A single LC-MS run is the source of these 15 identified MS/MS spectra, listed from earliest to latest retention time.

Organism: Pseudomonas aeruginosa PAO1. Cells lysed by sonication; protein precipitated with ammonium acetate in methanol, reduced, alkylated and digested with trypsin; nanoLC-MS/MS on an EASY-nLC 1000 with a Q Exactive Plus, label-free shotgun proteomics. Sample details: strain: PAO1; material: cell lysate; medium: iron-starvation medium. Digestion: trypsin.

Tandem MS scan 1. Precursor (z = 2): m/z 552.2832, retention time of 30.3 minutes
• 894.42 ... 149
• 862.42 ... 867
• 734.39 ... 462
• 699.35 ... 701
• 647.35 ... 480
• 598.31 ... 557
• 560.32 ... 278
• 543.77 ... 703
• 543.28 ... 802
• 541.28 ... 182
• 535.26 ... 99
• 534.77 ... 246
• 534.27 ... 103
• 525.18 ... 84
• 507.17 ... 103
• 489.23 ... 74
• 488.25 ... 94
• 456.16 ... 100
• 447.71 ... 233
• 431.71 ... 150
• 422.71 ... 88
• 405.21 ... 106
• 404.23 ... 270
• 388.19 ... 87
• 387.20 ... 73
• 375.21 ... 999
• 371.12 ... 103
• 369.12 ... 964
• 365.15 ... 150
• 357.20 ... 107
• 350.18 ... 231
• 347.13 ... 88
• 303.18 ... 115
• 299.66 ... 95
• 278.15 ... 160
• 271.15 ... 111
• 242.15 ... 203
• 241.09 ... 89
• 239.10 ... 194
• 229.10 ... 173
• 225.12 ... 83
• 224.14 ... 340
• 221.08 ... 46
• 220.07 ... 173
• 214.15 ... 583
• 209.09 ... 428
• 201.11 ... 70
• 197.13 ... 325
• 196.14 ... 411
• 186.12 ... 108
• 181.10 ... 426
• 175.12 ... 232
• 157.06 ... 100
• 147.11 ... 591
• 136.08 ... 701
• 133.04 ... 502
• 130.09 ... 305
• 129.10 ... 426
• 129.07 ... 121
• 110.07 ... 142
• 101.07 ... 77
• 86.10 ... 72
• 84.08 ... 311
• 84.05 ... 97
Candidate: QLYTGHTQR, 0.99
Mods: none; Chemical formula: C47H74N16O15; Cleavages seen: 8 of 8
Fragment assignments:
84.05	Imm-Q-NH3
86.10	Imm-L/I
101.07	a(1)
110.07	Imm-H
136.08	Imm-Y
175.12	y(1)
214.15	a(2)
224.14	b(2)-H2O
225.12	b(2)-NH3
242.15	b(2)
271.15	y(4)(2+)
299.66	y(5)(2+)
303.18	y(2)
350.18	y(6)(2+)
387.20	b(3)-H2O
388.19	b(3)-NH3
404.23	y(3)
405.21	b(3)
422.71	y(7)-H2O(2+)
431.71	y(7)(2+)
488.25	y(8)(2+)
489.23	b(4)-NH3
541.28	y(4)
543.28	parent-H2O(2+)
543.77	parent-NH3(2+)
598.31	y(5)
699.35	y(6)
862.42	y(7)

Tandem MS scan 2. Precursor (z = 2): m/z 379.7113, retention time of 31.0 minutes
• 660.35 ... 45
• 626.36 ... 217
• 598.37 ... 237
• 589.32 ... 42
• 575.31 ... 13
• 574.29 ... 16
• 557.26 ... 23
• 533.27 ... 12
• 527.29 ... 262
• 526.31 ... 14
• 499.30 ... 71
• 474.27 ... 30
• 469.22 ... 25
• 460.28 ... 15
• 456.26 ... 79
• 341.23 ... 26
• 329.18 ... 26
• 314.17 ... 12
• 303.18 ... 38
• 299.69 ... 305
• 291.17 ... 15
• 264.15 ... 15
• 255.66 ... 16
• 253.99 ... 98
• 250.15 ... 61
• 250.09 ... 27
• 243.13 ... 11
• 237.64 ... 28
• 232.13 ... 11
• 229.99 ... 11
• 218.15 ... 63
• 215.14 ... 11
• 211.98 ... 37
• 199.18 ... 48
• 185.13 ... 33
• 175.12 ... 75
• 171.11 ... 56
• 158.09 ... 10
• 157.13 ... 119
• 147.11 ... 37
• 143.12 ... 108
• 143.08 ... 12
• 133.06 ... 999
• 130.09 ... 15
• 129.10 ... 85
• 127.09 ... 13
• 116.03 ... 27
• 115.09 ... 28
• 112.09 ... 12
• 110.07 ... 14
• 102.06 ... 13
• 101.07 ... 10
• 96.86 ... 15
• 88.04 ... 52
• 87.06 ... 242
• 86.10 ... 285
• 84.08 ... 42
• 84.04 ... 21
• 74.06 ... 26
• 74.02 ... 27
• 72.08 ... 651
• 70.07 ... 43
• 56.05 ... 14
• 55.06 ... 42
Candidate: ALRDAVN, 0.98
Mods: none; Chemical formula: C31H55N11O11; Cleavages seen: 5 of 6
Fragment assignments:
72.08	Imm-V
86.10	Imm-L/I
87.06	Imm-N
88.04	Imm-D
112.09	Imm-R-NH3
116.03	y(1)-NH3
133.06	y(1)
143.12	int AV-CO
157.13	a(2)
171.11	int AV
185.13	b(2)
232.13	y(2)
264.15	b(5)(2+)
341.23	b(3)
456.26	b(4)
499.30	a(5)
527.29	b(5)
557.26	y(5)-NH3
574.29	y(5)
598.37	a(6)
626.36	b(6)

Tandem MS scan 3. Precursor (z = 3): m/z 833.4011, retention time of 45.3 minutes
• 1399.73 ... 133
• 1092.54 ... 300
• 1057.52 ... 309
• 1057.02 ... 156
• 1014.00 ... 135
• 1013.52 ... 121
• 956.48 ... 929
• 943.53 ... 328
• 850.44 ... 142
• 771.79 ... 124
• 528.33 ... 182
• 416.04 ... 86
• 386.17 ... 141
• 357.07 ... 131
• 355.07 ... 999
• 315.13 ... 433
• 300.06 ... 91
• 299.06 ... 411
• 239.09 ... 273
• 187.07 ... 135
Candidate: DAQASNPDSNVAAAQDGTEKPAGKR, 0.90
Mods: none; Chemical formula: C100H164N34O41; Cleavages seen: 8 of 24
Fragment assignments:
187.07	b(2)
315.13	b(3)
386.17	b(4)
528.33	y(5)
850.44	y(17)(2+)
943.53	y(9)
956.48	y(19)(2+)
1057.02	y(21)(2+)
1057.52	y(21)(2+) 13C
1092.54	y(22)(2+)
1399.73	y(14)

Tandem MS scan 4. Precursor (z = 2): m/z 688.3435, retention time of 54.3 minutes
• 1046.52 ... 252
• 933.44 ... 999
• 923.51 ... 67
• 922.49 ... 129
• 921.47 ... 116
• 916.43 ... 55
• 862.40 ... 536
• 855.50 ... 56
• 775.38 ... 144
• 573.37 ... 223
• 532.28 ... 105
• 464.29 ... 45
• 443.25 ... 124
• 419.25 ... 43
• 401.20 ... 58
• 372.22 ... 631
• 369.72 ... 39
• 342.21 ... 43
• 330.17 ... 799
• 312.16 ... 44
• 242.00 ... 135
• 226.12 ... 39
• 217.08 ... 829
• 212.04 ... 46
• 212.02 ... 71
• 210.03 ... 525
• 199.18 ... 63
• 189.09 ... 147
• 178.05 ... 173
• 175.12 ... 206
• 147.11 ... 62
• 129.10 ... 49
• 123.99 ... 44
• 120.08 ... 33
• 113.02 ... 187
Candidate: SELIASNENGSVR, 0.99
Mods: none; Chemical formula: C55H94N18O23; Cleavages seen: 7 of 12
Fragment assignments:
175.12	y(1)
189.09	a(2)
217.08	b(2)
312.16	b(3)-H2O
330.17	b(3)
443.25	b(4)
532.28	y(5)
775.38	y(7)
862.40	y(8)
933.44	y(9)
1046.52	y(10)

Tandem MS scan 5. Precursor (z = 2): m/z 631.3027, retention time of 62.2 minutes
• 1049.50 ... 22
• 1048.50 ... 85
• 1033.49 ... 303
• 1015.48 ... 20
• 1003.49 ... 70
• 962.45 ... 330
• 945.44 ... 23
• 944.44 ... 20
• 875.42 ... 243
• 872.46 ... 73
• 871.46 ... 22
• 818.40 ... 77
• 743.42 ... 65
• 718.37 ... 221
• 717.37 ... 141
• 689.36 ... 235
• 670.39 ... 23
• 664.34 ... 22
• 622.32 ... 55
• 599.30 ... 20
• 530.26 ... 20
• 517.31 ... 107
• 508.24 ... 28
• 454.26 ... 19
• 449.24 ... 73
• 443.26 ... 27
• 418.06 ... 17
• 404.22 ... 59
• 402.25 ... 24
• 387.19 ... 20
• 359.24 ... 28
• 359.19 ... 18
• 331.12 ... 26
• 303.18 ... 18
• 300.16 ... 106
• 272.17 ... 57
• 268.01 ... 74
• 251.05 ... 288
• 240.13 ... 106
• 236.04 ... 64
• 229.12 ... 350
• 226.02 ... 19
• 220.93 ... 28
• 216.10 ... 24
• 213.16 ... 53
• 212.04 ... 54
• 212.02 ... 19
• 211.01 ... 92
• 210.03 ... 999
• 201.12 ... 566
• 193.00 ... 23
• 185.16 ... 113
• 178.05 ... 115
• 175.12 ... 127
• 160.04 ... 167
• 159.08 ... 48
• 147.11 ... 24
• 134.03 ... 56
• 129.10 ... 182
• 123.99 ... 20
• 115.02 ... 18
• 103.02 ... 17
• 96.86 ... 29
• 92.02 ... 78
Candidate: DIASGEGDLTQR, 0.99
Mods: none; Chemical formula: C50H84N16O22; Cleavages seen: 9 of 11
Fragment assignments:
159.08	int AS
175.12	y(1)
201.12	a(2)
216.10	int ASG
229.12	b(2)
300.16	b(3)
303.18	y(2)
331.12	int SGEG
359.19	a(4)
387.19	b(4)
404.22	y(3)
508.24	y(10)-H2O(2+)
517.31	y(4)
689.36	y(6)
818.40	y(7)
875.42	y(8)
944.44	y(9)-H2O
945.44	y(9)-H2O 13C
962.45	y(9)
1015.48	y(10)-H2O
1033.49	y(10)

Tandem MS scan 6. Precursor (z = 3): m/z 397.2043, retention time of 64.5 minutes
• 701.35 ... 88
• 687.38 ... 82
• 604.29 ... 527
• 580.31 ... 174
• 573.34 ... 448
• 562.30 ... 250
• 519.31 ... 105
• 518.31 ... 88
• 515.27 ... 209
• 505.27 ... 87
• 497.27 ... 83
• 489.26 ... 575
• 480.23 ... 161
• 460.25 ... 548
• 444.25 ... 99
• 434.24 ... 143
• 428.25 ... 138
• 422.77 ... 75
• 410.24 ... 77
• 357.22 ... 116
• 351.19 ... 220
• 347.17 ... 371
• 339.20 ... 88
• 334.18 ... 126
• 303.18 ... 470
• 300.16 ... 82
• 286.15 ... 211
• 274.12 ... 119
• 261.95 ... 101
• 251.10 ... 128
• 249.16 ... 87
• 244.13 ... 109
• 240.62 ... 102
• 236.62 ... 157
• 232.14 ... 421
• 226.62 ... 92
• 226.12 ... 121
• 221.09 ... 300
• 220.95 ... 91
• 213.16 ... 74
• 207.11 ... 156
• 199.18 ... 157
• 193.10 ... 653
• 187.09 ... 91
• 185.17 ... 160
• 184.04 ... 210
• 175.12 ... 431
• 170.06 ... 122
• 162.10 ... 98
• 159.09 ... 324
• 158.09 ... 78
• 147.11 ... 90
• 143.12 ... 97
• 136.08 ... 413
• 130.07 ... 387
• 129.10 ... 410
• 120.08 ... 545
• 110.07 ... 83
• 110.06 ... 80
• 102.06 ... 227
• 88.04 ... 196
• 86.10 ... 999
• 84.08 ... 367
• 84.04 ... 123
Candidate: DKLSAADWQR, 0.99
Mods: none; Chemical formula: C51H80N16O17; Cleavages seen: 7 of 9
Fragment assignments:
84.04	Imm-Q-NH3
84.08	Imm-K-NH3
86.10	Imm-L/I
88.04	a(1)
158.09	y(1)-NH3
159.09	Imm-W
175.12	y(1)
226.12	b(2)-H2O
236.62	y(3)-NH3(2+)
244.13	b(2)
286.15	y(2)-NH3
303.18	y(2)
339.20	b(3)-H2O
357.22	b(3)
444.25	b(4)
489.26	y(3)
497.27	b(5)-H2O
604.29	y(4)
701.35	b(7)

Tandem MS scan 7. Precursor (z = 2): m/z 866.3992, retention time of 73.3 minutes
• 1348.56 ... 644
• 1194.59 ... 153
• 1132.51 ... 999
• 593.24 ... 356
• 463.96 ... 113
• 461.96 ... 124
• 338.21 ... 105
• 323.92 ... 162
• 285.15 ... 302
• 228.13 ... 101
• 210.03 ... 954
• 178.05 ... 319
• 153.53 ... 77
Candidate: LNGVSEPEEAISDDEK, 0.90
Mods: none; Chemical formula: C71H114N18O32; Cleavages seen: 5 of 15
Fragment assignments:
228.13	b(2)
285.15	b(3)
593.24	y(5)
1132.51	y(10)
1348.56	y(12)

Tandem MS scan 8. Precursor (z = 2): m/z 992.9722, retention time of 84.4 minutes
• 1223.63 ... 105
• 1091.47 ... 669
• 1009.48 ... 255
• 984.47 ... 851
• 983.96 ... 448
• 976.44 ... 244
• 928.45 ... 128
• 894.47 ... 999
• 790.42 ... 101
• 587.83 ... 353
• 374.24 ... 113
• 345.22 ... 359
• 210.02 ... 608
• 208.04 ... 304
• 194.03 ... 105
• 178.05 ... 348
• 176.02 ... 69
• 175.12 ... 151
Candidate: ENQAYRVDDGVTYEGLR, 0.90
Mods: none; Chemical formula: C84H129N25O31; Cleavages seen: 5 of 16
Fragment assignments:
175.12	y(1)
345.22	y(3)
894.47	y(8)
928.45	y(16)(2+)
976.44	b(8)
983.96	parent-H2O(2+)
984.47	parent-H2O(2+) 13C
1009.48	y(9)
1091.47	b(9)

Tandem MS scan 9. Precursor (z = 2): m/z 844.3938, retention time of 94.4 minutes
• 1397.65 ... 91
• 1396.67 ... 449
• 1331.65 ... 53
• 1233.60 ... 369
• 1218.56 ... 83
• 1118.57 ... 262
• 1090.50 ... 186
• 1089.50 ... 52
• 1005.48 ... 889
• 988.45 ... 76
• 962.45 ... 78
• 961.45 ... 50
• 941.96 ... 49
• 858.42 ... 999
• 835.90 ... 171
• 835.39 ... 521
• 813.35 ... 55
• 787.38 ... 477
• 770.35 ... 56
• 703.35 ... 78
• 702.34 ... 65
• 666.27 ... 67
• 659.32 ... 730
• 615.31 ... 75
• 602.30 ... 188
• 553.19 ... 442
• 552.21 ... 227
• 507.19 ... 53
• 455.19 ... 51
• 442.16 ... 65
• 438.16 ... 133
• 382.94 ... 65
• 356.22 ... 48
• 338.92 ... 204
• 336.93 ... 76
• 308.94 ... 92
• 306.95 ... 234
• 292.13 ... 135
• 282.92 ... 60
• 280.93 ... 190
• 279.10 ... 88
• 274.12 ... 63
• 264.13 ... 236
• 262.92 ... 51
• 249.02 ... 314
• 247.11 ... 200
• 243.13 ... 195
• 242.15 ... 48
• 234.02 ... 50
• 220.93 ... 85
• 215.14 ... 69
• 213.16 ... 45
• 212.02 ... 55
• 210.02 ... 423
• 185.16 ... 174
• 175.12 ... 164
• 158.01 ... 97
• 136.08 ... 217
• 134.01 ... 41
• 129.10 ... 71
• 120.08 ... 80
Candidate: QYYDLFAQGGGQNAR, 0.99
Mods: none; Chemical formula: C74H106N22O24; Cleavages seen: 9 of 14
Fragment assignments:
120.08	Imm-F
136.08	Imm-Y
175.12	y(1)
264.13	a(2)
274.12	b(2)-H2O
279.10	int YD
292.13	b(2)
438.16	b(3)-NH3
442.16	int YYD
455.19	b(3)
552.21	b(4)-H2O
553.19	b(4)-NH3
602.30	y(6)
659.32	y(7)
666.27	b(5)-NH3
770.35	y(8)-NH3
787.38	y(8)
813.35	b(6)-NH3
835.39	parent-H2O(2+)
858.42	y(9)
988.45	y(10)-NH3
1005.48	y(10)
1118.57	y(11)
1233.60	y(12)
1396.67	y(13)

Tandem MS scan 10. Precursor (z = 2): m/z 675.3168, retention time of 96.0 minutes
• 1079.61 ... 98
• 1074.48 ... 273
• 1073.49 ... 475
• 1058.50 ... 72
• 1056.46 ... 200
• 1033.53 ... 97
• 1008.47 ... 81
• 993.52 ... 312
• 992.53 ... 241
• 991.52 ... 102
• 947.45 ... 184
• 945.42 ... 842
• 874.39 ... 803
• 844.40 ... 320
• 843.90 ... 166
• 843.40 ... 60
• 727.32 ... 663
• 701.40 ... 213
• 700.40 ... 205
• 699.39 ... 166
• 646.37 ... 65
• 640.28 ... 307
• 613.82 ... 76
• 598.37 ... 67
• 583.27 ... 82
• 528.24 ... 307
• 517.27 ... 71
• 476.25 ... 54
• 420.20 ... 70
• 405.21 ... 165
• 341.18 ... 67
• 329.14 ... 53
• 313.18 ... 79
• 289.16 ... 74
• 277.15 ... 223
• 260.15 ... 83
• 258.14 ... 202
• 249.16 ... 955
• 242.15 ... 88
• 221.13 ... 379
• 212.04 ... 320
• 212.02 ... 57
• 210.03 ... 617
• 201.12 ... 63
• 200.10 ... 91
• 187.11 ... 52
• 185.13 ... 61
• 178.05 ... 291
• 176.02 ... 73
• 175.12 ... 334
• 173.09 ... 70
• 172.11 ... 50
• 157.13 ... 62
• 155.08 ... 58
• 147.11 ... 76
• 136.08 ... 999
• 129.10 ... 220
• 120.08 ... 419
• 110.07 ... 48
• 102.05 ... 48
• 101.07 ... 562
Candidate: YLQAFSGYMNR, 0.99
Mods: none; Chemical formula: C61H88N16O17S; Cleavages seen: 9 of 10
Fragment assignments:
101.07	Imm-Q
120.08	Imm-F
136.08	Imm-Y
172.11	int QA-CO
175.12	y(1)
200.10	int QA
242.15	int LQ
249.16	a(2)
277.15	b(2)
289.16	y(2)
313.18	int LQA
405.21	b(3)
420.20	y(3)
476.25	b(4)
528.24	y(9)-H2O(2+)
583.27	y(4)
640.28	y(5)
727.32	y(6)
874.39	y(7)
945.42	y(8)
1056.46	y(9)-NH3
1073.49	y(9)

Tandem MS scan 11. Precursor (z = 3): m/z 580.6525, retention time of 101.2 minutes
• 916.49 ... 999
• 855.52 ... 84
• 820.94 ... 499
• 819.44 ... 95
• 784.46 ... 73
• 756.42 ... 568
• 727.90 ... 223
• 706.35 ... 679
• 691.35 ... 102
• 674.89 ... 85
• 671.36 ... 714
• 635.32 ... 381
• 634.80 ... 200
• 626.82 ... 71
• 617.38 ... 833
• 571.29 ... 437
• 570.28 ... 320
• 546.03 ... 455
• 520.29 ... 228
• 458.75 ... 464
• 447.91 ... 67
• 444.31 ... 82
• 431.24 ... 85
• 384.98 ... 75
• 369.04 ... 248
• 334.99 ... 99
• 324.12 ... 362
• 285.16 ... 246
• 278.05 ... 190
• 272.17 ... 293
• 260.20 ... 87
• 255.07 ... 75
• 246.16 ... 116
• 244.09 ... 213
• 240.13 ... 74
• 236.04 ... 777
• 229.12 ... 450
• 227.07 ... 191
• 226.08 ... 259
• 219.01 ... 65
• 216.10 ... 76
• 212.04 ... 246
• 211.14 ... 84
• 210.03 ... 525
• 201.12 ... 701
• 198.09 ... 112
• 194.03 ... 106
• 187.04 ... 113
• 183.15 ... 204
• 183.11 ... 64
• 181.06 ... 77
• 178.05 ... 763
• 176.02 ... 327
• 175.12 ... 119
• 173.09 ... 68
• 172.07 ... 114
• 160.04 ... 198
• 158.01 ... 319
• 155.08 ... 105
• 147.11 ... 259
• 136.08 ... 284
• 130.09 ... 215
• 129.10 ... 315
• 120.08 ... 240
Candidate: VEYDPNRTAHIALLK, 0.99
Mods: none; Chemical formula: C78H126N22O23; Cleavages seen: 7 of 14
Fragment assignments:
129.10	y(1)-H2O
130.09	y(1)-NH3
136.08	Imm-Y
147.11	y(1)
201.12	a(2)
229.12	b(2)
260.20	y(2)
444.31	y(4)
617.38	y(11)(2+)
674.89	y(12)(2+)
756.42	y(13)(2+)
820.94	y(14)(2+)

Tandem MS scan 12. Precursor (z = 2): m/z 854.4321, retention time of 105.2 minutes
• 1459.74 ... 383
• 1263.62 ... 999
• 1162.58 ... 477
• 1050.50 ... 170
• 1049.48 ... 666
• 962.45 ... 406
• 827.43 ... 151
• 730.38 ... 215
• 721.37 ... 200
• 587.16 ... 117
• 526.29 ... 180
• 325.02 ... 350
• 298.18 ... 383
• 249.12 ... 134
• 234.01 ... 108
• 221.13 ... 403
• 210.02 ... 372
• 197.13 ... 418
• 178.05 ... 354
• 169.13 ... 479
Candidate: TFPVTLSDSFSGPGPAK, 0.90
Mods: none; Chemical formula: C78H118N18O25; Cleavages seen: 6 of 16
Fragment assignments:
169.13	int PV-CO
197.13	int PV
221.13	a(2)
249.12	b(2)
298.18	y(3)-NH3
526.29	y(6)
721.37	y(15)-H2O(2+)
730.38	y(15)(2+)
962.45	y(10)
1049.48	y(11)
1162.58	y(12)
1263.62	y(13)
1459.74	y(15)

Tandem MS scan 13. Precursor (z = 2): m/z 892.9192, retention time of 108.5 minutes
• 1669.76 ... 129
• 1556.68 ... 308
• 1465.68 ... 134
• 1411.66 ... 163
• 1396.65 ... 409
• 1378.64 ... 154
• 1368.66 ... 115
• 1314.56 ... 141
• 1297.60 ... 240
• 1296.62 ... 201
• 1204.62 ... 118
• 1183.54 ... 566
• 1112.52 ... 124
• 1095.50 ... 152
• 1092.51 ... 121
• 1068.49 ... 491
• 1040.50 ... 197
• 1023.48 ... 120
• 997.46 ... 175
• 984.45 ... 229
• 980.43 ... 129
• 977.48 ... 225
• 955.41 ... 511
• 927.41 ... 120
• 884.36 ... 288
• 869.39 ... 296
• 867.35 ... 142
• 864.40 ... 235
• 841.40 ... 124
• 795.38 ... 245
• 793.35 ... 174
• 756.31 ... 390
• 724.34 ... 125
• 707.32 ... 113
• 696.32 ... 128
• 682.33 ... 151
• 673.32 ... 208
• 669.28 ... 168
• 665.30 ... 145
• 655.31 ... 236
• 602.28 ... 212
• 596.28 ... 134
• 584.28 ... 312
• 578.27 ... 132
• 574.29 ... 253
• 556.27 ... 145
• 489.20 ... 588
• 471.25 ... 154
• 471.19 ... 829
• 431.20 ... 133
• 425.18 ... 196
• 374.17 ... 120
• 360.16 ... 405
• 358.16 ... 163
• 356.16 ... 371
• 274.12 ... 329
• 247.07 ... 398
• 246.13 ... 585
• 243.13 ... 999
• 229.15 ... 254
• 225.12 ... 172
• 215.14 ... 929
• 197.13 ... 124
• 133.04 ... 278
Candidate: ELMDLAQSSQHGVC(+57.02)IP, 0.99
Mods: carbamidomethylation on C14; Chemical formula: C74H121N21O26S2; Cleavages seen: 11 of 15
Fragment assignments:
133.04	Imm-C(cam)
215.14	a(2)
225.12	b(2)-H2O
229.15	y(2)
243.13	b(2)
246.13	int C(+57.02)I-CO
247.07	int MD
274.12	int C(+57.02)I
356.16	b(3)-H2O
360.16	int LMD
374.17	b(3)
431.20	int MDLA
471.19	b(4)-H2O
489.20	b(4)
574.29	a(5)
584.28	b(5)-H2O
602.28	b(5)
655.31	b(6)-H2O
673.32	b(6)
682.33	y(6)
793.35	y(7)-NH3
984.45	y(9)
1095.50	y(10)-NH3
1112.52	y(10)
1183.54	y(11)
1296.62	y(12)
1297.60	b(12)
1368.66	a(13)
1378.64	b(13)-H2O
1396.65	b(13)
1411.66	y(13)
1556.68	b(14)
1669.76	b(15)

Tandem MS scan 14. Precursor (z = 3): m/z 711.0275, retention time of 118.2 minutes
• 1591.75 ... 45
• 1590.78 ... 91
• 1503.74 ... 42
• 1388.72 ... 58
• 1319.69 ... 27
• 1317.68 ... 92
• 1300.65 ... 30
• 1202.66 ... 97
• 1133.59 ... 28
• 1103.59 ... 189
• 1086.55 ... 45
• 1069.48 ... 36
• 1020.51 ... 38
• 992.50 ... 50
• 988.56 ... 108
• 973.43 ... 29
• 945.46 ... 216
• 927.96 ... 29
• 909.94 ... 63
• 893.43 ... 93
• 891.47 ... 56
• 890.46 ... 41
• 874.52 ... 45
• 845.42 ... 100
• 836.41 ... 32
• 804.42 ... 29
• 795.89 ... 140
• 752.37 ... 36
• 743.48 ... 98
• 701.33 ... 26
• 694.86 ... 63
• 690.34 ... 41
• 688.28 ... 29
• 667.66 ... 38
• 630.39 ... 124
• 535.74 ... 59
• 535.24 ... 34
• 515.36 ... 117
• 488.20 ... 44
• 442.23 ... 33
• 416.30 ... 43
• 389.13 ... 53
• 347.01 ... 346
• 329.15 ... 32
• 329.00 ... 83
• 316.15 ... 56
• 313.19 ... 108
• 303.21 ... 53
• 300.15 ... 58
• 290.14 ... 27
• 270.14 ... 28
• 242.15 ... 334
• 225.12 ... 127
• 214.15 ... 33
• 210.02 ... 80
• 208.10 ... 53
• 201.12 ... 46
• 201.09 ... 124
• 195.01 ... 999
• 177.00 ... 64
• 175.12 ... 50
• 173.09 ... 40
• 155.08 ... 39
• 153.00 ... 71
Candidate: LQAEVSDADVDNMLDVLRK, 0.99
Mods: none; Chemical formula: C89H151N25O33S; Cleavages seen: 15 of 18
Fragment assignments:
173.09	int AE-CO
201.09	int AE
214.15	a(2)
225.12	b(2)-NH3
242.15	b(2)
300.15	int AEV
303.21	y(2)
313.19	b(3)
316.15	int EVS
329.15	int QAE
389.13	int SDAD
416.30	y(3)
442.23	b(4)
515.36	y(4)
630.39	y(5)
694.86	y(12)(2+)
743.48	y(6)
752.37	y(13)(2+)
795.89	y(14)(2+)
836.41	y(15)-H2O(2+)
845.42	y(15)(2+)
909.94	y(16)(2+)
945.46	y(17)(2+)
988.56	y(8)
1086.55	y(9)-NH3
1103.59	y(9)
1202.66	y(10)
1300.65	y(11)-NH3
1317.68	y(11)
1388.72	y(12)
1503.74	y(13)
1590.78	y(14)

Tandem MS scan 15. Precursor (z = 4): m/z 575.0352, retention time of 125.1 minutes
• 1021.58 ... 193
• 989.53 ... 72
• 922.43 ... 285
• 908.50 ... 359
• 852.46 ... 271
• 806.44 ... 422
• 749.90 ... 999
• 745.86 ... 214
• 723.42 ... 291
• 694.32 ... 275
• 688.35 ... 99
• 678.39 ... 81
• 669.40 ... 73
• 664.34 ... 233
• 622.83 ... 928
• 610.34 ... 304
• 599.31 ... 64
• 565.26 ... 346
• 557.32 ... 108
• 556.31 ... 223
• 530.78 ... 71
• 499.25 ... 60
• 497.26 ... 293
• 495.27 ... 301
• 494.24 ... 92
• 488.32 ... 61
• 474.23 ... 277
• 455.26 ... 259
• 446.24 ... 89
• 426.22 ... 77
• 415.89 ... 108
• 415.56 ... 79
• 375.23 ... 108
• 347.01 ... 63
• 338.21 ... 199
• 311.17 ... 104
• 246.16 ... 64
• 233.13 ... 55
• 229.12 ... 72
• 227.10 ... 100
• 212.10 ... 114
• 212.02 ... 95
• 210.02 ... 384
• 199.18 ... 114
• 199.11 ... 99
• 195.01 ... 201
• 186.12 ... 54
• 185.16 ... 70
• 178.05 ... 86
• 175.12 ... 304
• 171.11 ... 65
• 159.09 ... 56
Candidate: YPNVYGIDMPSAHELIAHNR, 0.99
Mods: none; Chemical formula: C102H153N29O30S; Cleavages seen: 13 of 19
Fragment assignments:
171.11	int GI
175.12	y(1)
212.10	int PN
229.12	int ID
233.13	a(2)
311.17	int PNV
415.56	y(11)(3+)
415.89	y(11)(3+) 13C
426.22	y(3)
446.24	a(4)
474.23	b(4)
495.27	y(8)(2+)
497.26	y(4)
530.78	y(9)(2+)
610.34	y(5)
622.83	y(11)(2+)
688.35	y(12)(2+)
694.32	b(6)
723.42	y(6)
745.86	y(13)(2+)
852.46	y(7)
922.43	b(8)
989.53	y(8)